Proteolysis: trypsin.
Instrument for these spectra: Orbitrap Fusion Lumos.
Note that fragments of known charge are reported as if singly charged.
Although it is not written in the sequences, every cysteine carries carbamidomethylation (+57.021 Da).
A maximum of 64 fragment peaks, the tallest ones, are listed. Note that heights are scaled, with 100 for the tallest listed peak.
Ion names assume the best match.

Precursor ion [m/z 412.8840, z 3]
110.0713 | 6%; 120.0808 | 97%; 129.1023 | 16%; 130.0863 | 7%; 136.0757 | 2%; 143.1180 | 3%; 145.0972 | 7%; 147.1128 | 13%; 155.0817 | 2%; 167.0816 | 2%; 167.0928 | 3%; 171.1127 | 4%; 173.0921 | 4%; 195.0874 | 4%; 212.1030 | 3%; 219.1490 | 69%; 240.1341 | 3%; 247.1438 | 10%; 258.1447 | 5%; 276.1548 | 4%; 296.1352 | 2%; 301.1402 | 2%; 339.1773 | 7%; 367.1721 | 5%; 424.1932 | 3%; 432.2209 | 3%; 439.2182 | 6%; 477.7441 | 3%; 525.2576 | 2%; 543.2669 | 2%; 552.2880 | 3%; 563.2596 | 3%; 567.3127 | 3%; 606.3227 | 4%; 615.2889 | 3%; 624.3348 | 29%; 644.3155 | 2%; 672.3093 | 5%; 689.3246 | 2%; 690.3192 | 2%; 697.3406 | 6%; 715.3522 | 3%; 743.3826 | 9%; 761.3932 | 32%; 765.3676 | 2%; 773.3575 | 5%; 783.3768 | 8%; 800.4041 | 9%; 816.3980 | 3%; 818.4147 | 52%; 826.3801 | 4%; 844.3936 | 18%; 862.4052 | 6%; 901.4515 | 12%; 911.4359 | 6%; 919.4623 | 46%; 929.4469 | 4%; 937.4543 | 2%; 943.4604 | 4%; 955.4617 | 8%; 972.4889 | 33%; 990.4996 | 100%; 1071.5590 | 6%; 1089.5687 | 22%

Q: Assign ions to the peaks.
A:
147.1128	y1
276.1548	y2
439.2182	y3
567.3127	y4
624.3348	y5
761.3932	y6
818.4147	y7
919.4623	y8
990.4996	y9
1089.5687	y10
247.1438	b2
129.1023	y1-H2O
130.0863	y1-NH3
258.1447	y2-H2O
606.3227	y5-H2O
743.3826	y6-H2O
800.4041	y7-H2O
901.4515	y8-H2O
972.4889	y9-H2O
1071.5590	y10-H2O
219.1490	a2
143.1180	internal VA-CO
145.0972	internal AT-CO
155.0817	internal AT-H2O
167.0928	internal GH-CO
171.1127	internal VA
173.0921	internal AT
195.0874	internal GH
296.1352	internal TGH
367.1721	internal ATGH
110.0713	immonium H
120.0808	immonium F
136.0757	immonium Y

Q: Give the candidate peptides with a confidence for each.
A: {"FVATGHGKYEK": "secure"}

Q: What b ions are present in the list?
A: b2.